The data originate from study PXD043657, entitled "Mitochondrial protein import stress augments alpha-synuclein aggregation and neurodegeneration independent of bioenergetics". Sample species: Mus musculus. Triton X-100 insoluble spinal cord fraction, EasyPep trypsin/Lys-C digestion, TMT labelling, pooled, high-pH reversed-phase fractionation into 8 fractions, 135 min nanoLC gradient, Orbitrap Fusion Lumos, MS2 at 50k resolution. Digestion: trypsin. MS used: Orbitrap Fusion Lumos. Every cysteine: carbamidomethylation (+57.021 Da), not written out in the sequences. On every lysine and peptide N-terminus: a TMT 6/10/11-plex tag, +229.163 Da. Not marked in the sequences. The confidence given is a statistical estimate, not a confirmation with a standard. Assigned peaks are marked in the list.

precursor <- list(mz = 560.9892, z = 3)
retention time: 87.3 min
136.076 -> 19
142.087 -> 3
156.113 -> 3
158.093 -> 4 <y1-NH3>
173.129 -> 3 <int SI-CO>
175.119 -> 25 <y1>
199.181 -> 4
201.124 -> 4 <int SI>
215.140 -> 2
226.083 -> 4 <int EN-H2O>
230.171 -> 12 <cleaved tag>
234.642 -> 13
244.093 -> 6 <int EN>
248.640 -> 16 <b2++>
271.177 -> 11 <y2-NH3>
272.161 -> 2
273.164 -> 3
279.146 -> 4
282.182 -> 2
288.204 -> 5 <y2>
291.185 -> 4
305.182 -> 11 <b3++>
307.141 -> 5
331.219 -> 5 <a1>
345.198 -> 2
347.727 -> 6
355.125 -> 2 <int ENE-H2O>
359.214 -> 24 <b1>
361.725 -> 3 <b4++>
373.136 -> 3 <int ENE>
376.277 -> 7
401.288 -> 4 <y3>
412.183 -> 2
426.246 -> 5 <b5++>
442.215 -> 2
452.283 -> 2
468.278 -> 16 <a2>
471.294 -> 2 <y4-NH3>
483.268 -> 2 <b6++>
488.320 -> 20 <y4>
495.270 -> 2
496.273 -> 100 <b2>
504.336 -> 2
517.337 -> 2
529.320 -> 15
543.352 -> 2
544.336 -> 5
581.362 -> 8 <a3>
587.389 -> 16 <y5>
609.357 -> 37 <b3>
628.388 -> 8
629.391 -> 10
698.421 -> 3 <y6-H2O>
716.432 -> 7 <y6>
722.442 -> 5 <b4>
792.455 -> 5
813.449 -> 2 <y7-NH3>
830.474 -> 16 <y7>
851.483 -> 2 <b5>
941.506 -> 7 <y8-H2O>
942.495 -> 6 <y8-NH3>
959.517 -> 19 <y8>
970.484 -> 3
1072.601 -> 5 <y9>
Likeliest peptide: EHLIENEVSILR [99%]
Molecular formula: C71[13C]4H126N19[15N]O23
Theoretical neutral mass: 1679.9409 Da
Matched intensity: 75%
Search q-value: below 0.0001
Source protein: Serine/threonine-protein kinase DCLK2 (Dclk2, Q6PGN3)
Location: 433-444
Taxon: Mus musculus
Neutral mass: 1679.946 Da
Order not fixed by the main ion series: none